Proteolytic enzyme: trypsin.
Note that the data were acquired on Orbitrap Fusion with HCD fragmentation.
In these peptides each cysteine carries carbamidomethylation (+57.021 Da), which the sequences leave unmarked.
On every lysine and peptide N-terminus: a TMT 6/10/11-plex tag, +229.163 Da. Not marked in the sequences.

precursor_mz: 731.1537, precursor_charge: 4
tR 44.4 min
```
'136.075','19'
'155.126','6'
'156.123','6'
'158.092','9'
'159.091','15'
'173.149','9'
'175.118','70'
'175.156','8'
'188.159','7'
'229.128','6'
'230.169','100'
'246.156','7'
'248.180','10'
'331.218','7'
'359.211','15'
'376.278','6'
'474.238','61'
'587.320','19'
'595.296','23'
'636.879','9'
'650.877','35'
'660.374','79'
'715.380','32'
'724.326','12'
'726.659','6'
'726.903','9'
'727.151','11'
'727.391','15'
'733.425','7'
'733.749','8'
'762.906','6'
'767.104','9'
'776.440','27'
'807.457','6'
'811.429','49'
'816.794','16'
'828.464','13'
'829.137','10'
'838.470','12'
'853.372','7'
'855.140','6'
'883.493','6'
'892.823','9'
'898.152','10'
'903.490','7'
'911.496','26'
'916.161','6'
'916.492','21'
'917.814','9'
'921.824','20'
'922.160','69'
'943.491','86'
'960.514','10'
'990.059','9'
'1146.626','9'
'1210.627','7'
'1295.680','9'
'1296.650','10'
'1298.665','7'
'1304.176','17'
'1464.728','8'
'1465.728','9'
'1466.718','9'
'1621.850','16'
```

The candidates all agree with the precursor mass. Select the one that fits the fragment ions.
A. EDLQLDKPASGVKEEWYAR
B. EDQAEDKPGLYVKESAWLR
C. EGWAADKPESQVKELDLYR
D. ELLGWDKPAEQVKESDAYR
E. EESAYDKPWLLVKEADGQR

A (EDLQLDKPASGVKEEWYAR). Tally of matched b and y ions: 25 for A, 6 for B, 4 for C, 13 for D and 4 for E.

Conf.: firm
Peaks accounted for: intact tag = 230.169 | b6 = 943.491 | y13 3+ = 660.374 | y1 = 175.118 | b2 = 474.238 | y12 2+ = 811.429 | b7 2+ = 650.877 | b4 = 715.380 | b15 3+ = 776.440 | y4 = 595.296 | b18 3+ = 916.492 | imm Y = 136.075 | b3 = 587.320 | y12 = 1621.850 | y17 3+ = 816.794 | y10 2+ = 727.391 | b1 = 359.211 | imm W = 159.091 | b5 = 828.464 | b16 3+ = 838.470 | precursor-NH3 4+ M+1 = 727.151 | y13 2+ = 990.059 | precursor-NH3 4+ = 726.903 | b17 3+ = 892.823 | y1-NH3 = 158.092 | y2 = 246.156 | a1 = 331.218 | b14 3+ = 733.425 | y7 = 1210.627 | y6 = 853.372 | y18 3+ = 855.140 | y2-NH3 = 229.128 | y11 2+ = 762.906 | precursor-H2O 4+ = 726.659